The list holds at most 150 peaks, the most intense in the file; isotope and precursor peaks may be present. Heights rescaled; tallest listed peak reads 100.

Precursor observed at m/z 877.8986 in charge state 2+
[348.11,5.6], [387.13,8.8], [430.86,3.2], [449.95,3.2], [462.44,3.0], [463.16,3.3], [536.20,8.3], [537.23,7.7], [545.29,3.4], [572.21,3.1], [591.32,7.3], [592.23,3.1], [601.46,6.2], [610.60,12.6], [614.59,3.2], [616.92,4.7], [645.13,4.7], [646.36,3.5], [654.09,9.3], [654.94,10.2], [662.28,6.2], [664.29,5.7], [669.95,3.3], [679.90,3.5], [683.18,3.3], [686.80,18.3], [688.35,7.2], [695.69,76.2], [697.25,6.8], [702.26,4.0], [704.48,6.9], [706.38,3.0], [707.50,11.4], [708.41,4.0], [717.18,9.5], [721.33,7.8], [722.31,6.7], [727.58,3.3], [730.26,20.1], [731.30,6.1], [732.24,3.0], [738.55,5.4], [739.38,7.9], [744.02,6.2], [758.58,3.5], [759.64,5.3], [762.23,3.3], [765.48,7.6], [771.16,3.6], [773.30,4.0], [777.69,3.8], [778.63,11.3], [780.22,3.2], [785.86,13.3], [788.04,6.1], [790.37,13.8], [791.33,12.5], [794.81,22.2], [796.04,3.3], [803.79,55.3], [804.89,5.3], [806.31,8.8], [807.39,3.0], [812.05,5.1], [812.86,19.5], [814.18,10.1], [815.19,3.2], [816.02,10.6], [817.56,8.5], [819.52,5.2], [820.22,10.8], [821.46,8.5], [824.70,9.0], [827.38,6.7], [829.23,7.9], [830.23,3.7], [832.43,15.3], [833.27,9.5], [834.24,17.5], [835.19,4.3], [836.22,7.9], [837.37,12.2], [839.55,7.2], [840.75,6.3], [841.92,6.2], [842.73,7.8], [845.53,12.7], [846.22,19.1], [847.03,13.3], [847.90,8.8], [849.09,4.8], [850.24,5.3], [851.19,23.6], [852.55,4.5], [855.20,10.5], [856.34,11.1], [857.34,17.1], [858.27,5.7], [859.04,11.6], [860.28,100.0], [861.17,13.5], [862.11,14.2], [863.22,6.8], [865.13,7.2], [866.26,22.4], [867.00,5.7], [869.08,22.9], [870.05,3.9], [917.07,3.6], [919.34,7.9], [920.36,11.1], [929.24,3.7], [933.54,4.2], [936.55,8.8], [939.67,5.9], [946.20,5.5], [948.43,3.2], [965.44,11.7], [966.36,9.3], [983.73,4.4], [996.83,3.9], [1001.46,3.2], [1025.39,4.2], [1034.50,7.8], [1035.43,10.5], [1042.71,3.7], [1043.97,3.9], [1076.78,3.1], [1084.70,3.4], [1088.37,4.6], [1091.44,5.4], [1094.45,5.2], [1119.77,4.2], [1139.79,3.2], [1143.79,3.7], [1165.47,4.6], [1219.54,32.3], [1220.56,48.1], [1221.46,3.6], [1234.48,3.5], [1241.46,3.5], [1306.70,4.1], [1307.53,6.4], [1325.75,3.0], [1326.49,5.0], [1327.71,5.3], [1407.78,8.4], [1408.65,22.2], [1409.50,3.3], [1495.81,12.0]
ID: [TMT6plex]-MTEAQEDGQSTSEL
Match confidence: high
Other possibilities: n/a
Modified residues: a TMT 6/10/11-plex tag on the N-terminus; Theoretical neutral mass: 1753.7879 Da; Explained intensity: 12%; Cleavages seen: 9 of 13; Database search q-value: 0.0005; Organism: Rattus norvegicus; Neutral mass: 1753.783 Da; Termini: one end was not made by the enzyme; Order not fixed by the main ion series: M1-E3, S12-L14
Fragment ions:
- 348.11: y3
- 536.20: y5
- 664.29: y6
- 721.33: y7
- 965.44: y9
- 591.32: b3
- 662.28: b4
- 790.37: b5
- 919.34: b6
- 1034.50: b7
- 1091.44: b8
- 1219.54: b9
- 1306.70: b10
- 1407.78: b11
- 773.30: b5-NH3
- 869.08: precursor-H2O++
- 592.23: b3 iso1

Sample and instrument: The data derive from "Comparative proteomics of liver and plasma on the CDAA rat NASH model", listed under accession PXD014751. Source organism: Rattus norvegicus. Sample conditions: strain: Han Wistar (RjHan:WI); time: 12 weeks on diet; diet: CDAA and CSAA animals mixed in one TMT plex. Protease: trypsin. The spectra come from Orbitrap Fusion Lumos, and fragmentation was by CID. Expect fragment mass errors of up to 0.5 m/z.